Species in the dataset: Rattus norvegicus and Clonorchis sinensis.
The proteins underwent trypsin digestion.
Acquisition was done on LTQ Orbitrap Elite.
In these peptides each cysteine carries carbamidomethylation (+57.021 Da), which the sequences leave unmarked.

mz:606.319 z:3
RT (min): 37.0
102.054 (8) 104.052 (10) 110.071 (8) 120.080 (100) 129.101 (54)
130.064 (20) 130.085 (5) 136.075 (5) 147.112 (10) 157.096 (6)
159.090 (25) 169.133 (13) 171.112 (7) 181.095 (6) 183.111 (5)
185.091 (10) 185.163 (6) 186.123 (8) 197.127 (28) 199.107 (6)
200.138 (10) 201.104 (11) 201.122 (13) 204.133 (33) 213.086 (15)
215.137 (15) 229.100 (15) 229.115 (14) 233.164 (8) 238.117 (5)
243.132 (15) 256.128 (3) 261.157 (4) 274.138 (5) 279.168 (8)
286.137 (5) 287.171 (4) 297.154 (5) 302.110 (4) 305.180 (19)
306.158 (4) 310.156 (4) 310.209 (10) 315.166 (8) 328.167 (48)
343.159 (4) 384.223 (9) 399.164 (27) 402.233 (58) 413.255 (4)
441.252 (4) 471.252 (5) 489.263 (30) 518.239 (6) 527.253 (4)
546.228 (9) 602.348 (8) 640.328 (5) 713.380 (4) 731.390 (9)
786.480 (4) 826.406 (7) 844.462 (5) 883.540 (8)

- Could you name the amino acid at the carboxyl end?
  Lysine (K)

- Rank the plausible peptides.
  LDAKPDWFLEISPTGK
Certainty: very high

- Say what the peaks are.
  m/z 102.054: immonium E
m/z 120.080: immonium F
m/z 129.101: y1-H2O
m/z 130.085: y1-NH3
m/z 147.112: y1
m/z 157.096: int(SP-CO)
m/z 159.090: immonium W
m/z 171.112: int(PT-CO)
m/z 181.095: int(PT-H2O)
m/z 185.091: int(SP)
m/z 186.123: y2-H2O
m/z 199.107: int(PT)
m/z 200.138: int(AK)
m/z 201.122: a2
m/z 204.133: y2
m/z 213.086: int(PD)
m/z 215.137: int(LE-CO)
m/z 229.115: b2
m/z 233.164: int(FL-CO)
m/z 238.117: int(PTG-H2O)
m/z 243.132: int(LE)
m/z 256.128: int(PTG)
m/z 261.157: int(FL)
m/z 286.137: int(SPT)
m/z 287.171: y3-H2O
m/z 302.110: int(DW)
m/z 305.180: y3
m/z 315.166: int(DAK)
m/z 343.159: int(SPTG)
m/z 384.223: y4-H2O
m/z 399.164: int(PDW)
m/z 402.233: y4
m/z 471.252: y5-H2O
m/z 489.263: y5
m/z 546.228: int(PDWF)
m/z 602.348: y6
m/z 640.328: b6
m/z 713.380: y7-H2O
m/z 731.390: y7
m/z 826.406: b7

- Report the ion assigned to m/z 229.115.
  The peak at m/z 229.115 is the ion b2, which here means the first 2 residues (LD), charge 1+.

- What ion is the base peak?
  The peak at m/z 120.080 comes from immonium F, that is, the immonium ion of phenylalanine.

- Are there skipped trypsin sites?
  There are none.

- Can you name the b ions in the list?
  b2, b6 and b7.